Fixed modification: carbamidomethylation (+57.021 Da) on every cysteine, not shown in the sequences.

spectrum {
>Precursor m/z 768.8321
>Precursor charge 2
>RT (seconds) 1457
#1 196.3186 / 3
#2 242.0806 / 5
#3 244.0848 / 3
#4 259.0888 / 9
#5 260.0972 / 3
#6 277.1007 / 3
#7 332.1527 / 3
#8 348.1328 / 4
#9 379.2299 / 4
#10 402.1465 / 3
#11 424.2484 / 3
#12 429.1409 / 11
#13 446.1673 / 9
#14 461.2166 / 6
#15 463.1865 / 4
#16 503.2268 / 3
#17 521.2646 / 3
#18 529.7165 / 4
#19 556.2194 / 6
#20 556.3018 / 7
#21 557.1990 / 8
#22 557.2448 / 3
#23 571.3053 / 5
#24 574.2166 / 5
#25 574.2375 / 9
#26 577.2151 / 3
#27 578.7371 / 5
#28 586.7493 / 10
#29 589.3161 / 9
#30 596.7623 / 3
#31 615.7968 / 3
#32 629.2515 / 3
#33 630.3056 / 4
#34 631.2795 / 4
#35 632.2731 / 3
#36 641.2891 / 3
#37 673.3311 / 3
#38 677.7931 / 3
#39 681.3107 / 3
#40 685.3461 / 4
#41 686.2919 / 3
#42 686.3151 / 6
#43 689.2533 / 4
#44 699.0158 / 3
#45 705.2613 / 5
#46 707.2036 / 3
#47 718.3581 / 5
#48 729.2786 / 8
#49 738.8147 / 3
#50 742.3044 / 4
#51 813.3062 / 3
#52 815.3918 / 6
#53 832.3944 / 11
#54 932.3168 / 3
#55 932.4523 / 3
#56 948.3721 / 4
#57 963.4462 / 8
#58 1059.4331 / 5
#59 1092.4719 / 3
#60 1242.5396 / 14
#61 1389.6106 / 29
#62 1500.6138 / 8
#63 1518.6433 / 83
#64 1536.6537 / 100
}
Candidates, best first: {"QMADQMNEKLAEE": "99%"}
PTMs: none | Formula: C61H101N17O25S2 | Calculated mass: 1535.6596 Da | Error: -6.5 ppm | Cleavages seen: 9 of 12 | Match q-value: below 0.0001
Identified fragments: 259.0888 (y2-H2O); 277.1007 (y2); 348.1328 (y3); 429.1409 (b4-NH3); 446.1673 (b4); 461.2166 (y4); 503.2268 (int(MNEK)); 529.7165 (b9-H2O++); 556.2194 (b5-H2O); 557.1990 (b5-NH3); 571.3053 (y5-H2O); 574.2375 (b5); 586.7493 (b10-NH3++); 589.3161 (y5); 686.3151 (b12-H2O++); 705.2613 (b6); 718.3581 (y6); 815.3918 (y7-NH3); 832.3944 (y7); 948.3721 (b8); 963.4462 (y8); 1059.4331 (b9-NH3); 1242.5396 (b11-H2O); 1389.6106 (b12); 1536.6537 (parent)

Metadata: Protease used: trypsin.